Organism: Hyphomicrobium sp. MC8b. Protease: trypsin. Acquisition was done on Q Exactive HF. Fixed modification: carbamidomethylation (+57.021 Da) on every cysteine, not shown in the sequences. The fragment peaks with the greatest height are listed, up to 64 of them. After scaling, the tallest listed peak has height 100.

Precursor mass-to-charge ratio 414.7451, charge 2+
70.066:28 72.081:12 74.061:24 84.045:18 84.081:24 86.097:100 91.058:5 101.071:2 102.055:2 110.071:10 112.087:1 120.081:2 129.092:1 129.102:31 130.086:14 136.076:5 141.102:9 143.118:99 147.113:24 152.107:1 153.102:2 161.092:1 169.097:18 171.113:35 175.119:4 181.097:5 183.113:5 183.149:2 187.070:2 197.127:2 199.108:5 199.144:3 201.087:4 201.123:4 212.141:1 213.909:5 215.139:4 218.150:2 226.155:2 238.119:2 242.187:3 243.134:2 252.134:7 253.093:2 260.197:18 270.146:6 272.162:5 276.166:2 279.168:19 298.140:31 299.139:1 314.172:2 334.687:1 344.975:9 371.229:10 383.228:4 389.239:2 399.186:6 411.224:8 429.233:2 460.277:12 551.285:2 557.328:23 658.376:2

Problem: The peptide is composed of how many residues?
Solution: 8 residues long.

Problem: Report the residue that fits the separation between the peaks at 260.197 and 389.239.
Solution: The spacing of 129.042 matches glutamate (E), whose residue mass is 129.043.

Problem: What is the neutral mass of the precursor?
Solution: Subtract 1.00728 from the m/z and multiply the result by 2: 827.476 Da.

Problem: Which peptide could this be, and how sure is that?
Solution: {"GLTPAELK": "99%"}

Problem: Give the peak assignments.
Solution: Imm-P 70.066, Imm-T 74.061, Imm-E-H2O 84.045, Imm-K-NH3 84.081, Imm-L/I 86.097, Imm-E 102.055, y(1)-H2O 129.102, y(1)-NH3 130.086, int PA-CO 141.102, a(2) 143.118, y(1) 147.113, b(2)-H2O 153.102, int PA 169.097, b(2) 171.113, int TP-H2O 181.097, int LT-H2O 197.127, int TP 199.108, int AE 201.087, int LT 215.139, y(2)-H2O 242.187, int EL 243.134, int TPA-H2O 252.134, y(2) 260.197, int TPA 270.146, b(3) 272.162, y(5)²⁺ 279.168, int PAE 298.140, int AEL 314.172, y(3)-H2O 371.229, int LTPA 383.228, y(3) 389.239, int TPAE 399.186, int PAEL 411.224, y(4) 460.277, b(6)-H2O 551.285, y(5) 557.328, y(6) 658.376

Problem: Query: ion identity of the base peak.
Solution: The peak at m/z 86.097 is Imm-L/I: the immonium ion of leucine or isoleucine.

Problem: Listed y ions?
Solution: y1, y2, y3, y4, y5 and y6.

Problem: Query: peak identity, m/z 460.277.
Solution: m/z 460.277 = y(4); the last 4 residues (AELK), charge 1+.

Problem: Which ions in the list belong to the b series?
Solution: b2 and b3.